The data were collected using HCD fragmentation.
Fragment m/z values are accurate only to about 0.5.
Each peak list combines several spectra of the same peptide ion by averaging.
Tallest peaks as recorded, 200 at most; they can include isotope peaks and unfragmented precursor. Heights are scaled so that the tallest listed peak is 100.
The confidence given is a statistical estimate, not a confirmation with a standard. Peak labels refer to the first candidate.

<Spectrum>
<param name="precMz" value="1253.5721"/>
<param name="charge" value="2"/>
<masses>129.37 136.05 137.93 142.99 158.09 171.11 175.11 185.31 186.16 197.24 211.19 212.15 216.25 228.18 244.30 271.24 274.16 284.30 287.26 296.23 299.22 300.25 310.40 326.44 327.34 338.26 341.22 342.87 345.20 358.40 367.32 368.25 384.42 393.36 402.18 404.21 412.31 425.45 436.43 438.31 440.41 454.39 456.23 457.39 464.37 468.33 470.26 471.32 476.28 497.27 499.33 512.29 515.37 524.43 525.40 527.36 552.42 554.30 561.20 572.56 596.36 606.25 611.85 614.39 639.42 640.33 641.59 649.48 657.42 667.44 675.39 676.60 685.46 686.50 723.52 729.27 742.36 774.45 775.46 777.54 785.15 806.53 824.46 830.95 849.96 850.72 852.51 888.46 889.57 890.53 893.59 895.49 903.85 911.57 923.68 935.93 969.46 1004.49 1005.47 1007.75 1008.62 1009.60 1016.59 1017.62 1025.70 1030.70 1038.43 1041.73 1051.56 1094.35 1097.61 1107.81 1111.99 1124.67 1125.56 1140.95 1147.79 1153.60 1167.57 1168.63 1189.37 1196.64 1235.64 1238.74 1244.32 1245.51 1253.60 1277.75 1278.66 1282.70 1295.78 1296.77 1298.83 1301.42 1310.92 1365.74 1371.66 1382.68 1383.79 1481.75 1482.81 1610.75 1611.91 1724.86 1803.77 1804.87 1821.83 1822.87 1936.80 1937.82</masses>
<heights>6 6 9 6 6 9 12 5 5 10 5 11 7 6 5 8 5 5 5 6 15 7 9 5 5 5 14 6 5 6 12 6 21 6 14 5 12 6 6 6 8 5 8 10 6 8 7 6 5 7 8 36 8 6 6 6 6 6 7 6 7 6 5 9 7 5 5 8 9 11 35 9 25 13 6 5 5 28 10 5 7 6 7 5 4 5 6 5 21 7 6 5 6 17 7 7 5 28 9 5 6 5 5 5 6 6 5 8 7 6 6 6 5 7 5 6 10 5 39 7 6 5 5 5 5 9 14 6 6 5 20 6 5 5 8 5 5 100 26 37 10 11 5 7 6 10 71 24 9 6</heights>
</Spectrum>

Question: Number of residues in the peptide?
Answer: Length: 23 residues.

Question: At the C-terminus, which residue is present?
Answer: Arginine, written R.

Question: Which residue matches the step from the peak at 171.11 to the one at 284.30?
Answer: The gap equals 113.19 and corresponds to leucine or isoleucine (L/I), which has a residue mass of 113.08.

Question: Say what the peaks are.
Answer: 136.05 is imm Y; 171.11 is b2; 175.11 is y1; 284.30 is b3; 338.26 is y2; 341.22 is b4; 384.42 is a5; 412.31 is b5; 499.33 is b6; 512.29 is y4; 552.42 is b7-H2O; 657.42 is a8; 667.44 is b8-H2O; 675.39 is y5; 685.46 is b8; 686.50 is b8 M+1; 774.45 is y6; 775.46 is y6 M+1; 889.57 is y7; 890.53 is y7 M+1; 911.57 is y15++; 1004.49 is y8; 1005.47 is y8 M+1; 1008.62 is b11-NH3; 1009.60 is b11-NH3 M+1; 1025.70 is b11; 1124.67 is b12; 1125.56 is b12 M+1; 1167.57 is y9; 1278.66 is y10-NH3; 1295.78 is y10; 1296.77 is y10 M+1; 1382.68 is y11; 1383.79 is y11 M+1; 1481.75 is y12; 1482.81 is y12 M+1; 1610.75 is y13; 1611.91 is y13 M+1; 1724.86 is y14; 1804.87 is y15-NH3; 1821.83 is y15; 1822.87 is y15 M+1; 1936.80 is y16; 1937.82 is y16 M+1

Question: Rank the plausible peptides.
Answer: LGLGASADPNEVSQYDDVYSSYR
Assignment confidence: secure, 99%

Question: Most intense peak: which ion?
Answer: m/z 1382.68 = y11; the last 11 residues (SQYDDVYSSYR), charge 1+.